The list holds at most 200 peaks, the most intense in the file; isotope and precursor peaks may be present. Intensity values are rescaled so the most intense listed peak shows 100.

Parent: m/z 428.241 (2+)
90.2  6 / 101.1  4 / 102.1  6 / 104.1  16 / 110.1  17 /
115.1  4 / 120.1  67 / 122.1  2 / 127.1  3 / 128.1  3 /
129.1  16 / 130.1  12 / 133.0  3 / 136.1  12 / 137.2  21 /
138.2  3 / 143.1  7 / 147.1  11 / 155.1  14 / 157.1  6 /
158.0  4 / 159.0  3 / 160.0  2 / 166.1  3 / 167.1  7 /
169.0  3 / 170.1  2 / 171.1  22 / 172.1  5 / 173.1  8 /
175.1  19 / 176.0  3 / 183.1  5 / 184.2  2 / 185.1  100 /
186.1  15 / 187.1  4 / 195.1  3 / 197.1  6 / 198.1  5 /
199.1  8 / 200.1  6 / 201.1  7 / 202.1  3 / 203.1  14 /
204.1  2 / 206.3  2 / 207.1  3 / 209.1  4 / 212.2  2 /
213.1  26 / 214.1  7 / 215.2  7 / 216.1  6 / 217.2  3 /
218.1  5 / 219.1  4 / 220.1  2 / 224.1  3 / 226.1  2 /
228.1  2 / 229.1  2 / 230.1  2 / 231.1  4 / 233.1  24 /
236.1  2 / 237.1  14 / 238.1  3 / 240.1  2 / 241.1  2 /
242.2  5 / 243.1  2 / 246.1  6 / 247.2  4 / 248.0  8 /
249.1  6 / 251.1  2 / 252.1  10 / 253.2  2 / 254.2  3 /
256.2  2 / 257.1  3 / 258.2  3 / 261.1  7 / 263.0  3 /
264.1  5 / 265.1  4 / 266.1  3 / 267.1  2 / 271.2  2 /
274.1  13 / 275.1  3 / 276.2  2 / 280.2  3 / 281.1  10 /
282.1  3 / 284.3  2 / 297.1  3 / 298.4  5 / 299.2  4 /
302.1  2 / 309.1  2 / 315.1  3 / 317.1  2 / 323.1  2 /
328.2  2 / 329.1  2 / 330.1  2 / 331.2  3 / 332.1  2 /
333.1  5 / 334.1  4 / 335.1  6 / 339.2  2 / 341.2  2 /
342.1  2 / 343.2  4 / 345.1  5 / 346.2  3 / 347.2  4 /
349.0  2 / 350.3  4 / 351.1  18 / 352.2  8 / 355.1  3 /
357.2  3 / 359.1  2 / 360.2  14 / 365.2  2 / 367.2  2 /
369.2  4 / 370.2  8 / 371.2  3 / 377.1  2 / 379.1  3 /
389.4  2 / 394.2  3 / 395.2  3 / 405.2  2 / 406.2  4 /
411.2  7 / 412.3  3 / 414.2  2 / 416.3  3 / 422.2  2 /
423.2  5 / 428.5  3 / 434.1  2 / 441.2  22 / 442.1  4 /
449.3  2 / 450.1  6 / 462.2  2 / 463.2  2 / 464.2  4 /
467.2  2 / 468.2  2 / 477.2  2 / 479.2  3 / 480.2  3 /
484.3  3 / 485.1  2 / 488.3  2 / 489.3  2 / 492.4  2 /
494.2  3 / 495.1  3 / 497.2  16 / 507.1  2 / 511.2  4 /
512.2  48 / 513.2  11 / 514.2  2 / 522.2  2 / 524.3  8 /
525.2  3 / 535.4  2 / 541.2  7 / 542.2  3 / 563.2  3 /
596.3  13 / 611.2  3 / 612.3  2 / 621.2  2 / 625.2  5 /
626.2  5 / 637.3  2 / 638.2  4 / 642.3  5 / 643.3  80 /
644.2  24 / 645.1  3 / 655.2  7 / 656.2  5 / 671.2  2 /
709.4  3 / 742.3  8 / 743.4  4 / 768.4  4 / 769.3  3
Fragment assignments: 370.2 [y3], 441.2 [y4], 512.2 [y5], 643.3 [y6], 742.3 [y7], 213.1 [b2], 281.1 [y2-H2O], 195.1 [b2-H2O], 185.1 [y1 or a2], 104.1 [immonium M], 442.1 [y4 iso1], 513.2 [y5 iso1], 644.2 [y6 iso1], 743.4 [y7 iso1]
Proposed sequence: LVMAAANR(+10), probability 99%
PTMs: a heavy SILAC label on R8
Molecular formula: C29[13C]6H64N8[15N]4O10S
Explained intensity: 28%
Bonds covered: 5 of 7
Measured neutral mass: 854.467 Da

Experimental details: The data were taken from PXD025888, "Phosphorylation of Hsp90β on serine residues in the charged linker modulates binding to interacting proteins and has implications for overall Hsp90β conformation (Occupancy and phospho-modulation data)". The analysed material came from Homo sapiens. The mass spectrometer used for acquisition was Orbitrap Fusion. Fragments were measured at unit resolution, so match them within 0.5 m/z.